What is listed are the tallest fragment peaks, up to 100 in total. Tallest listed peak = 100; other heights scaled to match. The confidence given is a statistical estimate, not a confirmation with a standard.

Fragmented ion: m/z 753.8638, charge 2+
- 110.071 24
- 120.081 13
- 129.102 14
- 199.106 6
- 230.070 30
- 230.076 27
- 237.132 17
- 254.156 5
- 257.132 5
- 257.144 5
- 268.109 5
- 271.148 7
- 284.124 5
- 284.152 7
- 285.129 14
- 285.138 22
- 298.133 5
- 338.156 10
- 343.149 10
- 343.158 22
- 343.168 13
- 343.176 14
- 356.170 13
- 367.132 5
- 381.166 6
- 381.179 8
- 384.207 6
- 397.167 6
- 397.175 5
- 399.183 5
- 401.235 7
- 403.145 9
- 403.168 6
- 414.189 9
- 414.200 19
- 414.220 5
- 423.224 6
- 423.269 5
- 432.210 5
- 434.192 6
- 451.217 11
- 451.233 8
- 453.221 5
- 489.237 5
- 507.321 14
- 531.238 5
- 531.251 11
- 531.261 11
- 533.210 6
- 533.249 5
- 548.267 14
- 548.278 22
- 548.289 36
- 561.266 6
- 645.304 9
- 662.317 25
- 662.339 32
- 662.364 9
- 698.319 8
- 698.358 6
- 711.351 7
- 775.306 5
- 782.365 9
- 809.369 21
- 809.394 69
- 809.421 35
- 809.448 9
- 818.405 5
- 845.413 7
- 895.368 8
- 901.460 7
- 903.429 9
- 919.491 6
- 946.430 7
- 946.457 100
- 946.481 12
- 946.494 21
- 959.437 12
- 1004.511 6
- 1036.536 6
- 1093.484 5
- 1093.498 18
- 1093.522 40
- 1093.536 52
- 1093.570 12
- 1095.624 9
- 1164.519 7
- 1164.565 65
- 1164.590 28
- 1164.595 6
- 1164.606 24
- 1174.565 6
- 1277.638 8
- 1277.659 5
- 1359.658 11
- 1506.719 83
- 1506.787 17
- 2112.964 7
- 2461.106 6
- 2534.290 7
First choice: NDIAFHFNPRFE
How sure: confident, 99%
Close rivals: n/a
Modifications: none
Mass error: +5.2 ppm
Matched intensity: 43%
Cleavages seen: 9 of 11
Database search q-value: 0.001
Neutral mass: 1505.713 Da
Order not fixed by the main ion series: N1-D2, R10-F11
Marked peaks:
110.071,imm(H)
120.081,imm(F)
230.076,b2
343.158,b3
356.170,internal-AFH
397.175,b4-NH3
399.183,internal-HFN
401.235,internal-PRF
414.200,b4
434.192,y3-NH3
451.233,y3
531.261,y4-NH3
548.278,y4
561.266,b5
645.304,y5-NH3
662.317,y5
698.319,b6
809.394,y6
845.413,b7
946.457,y7
959.437,b8
1093.522,y8
1164.565,y9
1277.638,y10
1359.658,b11
1506.719,precursor

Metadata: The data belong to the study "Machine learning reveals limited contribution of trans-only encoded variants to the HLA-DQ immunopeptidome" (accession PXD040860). The sample was obtained from Homo sapiens. Conditions of this sample: run type: fraction series; strain: IHW09100; material: HLA-homozygous B lymphoblastoid cells; medium: RPMI with 15% fetal bovine serum and sodium pyruvate; extract: HLA-DQ-bound peptides (SPVL3 antibody affinity eluate); fraction: RP-HPLC fraction 22. Which protease was used? None; the peptides were measured undigested. MS instrument: TripleTOF 5600.